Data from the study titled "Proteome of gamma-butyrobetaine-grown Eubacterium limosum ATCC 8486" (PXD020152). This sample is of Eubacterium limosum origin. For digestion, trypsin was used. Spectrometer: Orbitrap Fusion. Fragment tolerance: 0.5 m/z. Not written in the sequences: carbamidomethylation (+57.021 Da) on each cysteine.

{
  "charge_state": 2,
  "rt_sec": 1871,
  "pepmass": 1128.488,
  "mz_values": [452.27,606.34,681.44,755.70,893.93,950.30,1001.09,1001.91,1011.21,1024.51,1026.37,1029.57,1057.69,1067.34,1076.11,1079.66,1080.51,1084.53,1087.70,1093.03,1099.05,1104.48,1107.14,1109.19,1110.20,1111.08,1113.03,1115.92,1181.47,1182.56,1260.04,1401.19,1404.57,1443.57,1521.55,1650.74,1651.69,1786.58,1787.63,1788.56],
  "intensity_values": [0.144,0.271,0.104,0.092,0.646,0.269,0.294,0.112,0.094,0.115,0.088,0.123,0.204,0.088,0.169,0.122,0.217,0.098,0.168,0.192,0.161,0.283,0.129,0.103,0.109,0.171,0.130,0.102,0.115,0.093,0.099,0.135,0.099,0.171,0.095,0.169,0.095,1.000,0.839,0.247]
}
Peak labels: 606.34 is y5; 1024.51 is y8; 1443.57 is y11; 1786.58 is y14; 893.93 is y14 2+; 950.30 is y15 2+; 1001.09 is y16 2+; 1057.69 is y17 2+; 1093.03 is y18 2+; 1104.48 is b10; 1521.55 is b13; 1650.74 is b14; 452.27 is b5-H2O; 1651.69 is b14 M+1; 1787.63 is y14 M+1
Peptide call: AAITIPVM(ox)CMQCEEPACMK - highly likely, 95%
Modifications: oxidation on M8
Formula: C91H154N24O30S6
Calculated monoisotopic mass: 2254.9587 Da
Explained intensity: 60%
Precursor neutral mass: 2254.961 Da
Residues whose order the peaks leave open: P6-M8, C9-M10, C12-E13, P15-K19